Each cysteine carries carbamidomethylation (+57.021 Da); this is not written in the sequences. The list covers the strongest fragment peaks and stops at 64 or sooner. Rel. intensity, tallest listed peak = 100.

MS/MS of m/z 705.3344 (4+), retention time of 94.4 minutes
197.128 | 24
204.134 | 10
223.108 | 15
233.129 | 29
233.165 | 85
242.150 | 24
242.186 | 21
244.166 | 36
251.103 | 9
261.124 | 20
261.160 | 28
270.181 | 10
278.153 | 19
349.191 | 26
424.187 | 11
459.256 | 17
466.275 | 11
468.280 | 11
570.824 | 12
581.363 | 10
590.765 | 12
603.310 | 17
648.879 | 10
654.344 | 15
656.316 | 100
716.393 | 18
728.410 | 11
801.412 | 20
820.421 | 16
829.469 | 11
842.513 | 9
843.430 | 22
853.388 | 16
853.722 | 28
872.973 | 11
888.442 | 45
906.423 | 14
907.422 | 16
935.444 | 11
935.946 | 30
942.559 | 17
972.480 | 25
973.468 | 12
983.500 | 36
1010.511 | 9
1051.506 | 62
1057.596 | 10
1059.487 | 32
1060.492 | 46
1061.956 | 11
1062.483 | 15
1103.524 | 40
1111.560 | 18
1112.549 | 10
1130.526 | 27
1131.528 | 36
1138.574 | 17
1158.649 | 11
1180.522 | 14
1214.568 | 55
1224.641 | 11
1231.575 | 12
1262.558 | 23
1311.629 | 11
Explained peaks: y3 +YKR (466.275), y5 +YV (728.410), y6 +D (843.430), y7 +E (972.480), y8 +M (1103.524), y9 +Q (1231.575), y17^2+ (1061.956), y22^3+ (853.388), b2 +FL (261.160), y9-17 (1214.568), a2 (233.165), int. LGA (242.150), y22^3+ 13C (853.722)
Matches:
- FLAAGVHLGANNCDFQMEDYVYKR	probable, 90%
Monoisotopic mass: 2817.3003 Da | Backbone bonds with an ion: 8 of 23 | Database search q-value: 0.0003 | Source protein: Small ribosomal subunit protein uS2 (v1g198553, A7RKS5) | Protein positions: 18-41 | Taxon: Nematostella vectensis | Neutral mass: 2817.308 Da | Order not fixed by the main ion series: F1-L2, A3-H7, L8-F15, Y20-V21, Y22-R24

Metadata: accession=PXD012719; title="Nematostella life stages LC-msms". The sample was obtained from Nematostella vectensis. Digestion enzyme: trypsin. The fragmentation method was HCD, and the measurements were made on Q Exactive.